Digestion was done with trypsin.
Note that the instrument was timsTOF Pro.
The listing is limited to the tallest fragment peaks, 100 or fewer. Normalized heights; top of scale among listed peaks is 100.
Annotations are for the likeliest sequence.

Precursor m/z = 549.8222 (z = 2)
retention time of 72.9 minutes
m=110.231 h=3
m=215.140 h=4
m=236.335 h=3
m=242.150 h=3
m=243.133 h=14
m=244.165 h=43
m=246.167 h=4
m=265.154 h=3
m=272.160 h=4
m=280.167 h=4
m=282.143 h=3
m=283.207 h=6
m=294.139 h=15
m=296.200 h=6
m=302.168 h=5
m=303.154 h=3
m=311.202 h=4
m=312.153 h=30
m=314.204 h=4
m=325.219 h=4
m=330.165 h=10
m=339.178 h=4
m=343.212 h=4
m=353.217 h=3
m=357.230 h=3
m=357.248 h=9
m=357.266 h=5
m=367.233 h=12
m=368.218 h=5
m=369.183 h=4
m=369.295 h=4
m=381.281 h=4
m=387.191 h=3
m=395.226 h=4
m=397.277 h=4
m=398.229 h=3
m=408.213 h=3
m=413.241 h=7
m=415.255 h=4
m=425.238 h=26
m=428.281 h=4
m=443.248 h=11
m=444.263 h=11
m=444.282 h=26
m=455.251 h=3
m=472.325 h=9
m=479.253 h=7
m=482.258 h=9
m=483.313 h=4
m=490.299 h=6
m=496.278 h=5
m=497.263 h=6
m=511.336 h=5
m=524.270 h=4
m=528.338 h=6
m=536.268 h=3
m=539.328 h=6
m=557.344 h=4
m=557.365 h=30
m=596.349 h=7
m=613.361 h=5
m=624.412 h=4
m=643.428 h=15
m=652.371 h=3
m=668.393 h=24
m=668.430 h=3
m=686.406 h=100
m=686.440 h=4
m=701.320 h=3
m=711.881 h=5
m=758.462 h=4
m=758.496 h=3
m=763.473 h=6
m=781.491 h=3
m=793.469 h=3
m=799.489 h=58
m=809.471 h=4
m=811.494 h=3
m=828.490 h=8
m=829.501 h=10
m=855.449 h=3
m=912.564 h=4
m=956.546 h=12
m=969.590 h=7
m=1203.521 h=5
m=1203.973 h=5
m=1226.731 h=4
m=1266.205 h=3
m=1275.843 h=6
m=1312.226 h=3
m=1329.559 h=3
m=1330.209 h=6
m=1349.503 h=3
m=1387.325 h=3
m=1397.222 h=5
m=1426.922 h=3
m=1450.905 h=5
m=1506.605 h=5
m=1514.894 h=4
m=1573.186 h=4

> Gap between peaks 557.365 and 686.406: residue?
Subtraction gives 129.041, which matches the residue mass of glutamate (E) (129.043).

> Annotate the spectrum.
y6 at 686.406; y7 at 799.489; y2 at 244.165; y5 at 557.365; internal ELS-H2O at 312.153; y4 at 444.282; y6-H2O at 668.393; internal LE at 243.133; internal LELS at 443.248; internal ELS at 330.165; y3 at 357.248; y9 at 969.590; b4 at 413.241; a3 at 272.160; b4-H2O at 395.226; b5-H2O at 524.270; y8 at 912.564; internal LE-CO at 215.140; internal LSL at 314.204; b3-H2O at 282.143

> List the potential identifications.
- EGLLELSLPK	firm, 99%

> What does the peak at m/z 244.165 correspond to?
Peak m/z 244.165 -> y2: the last 2 residues (PK), charge 1+.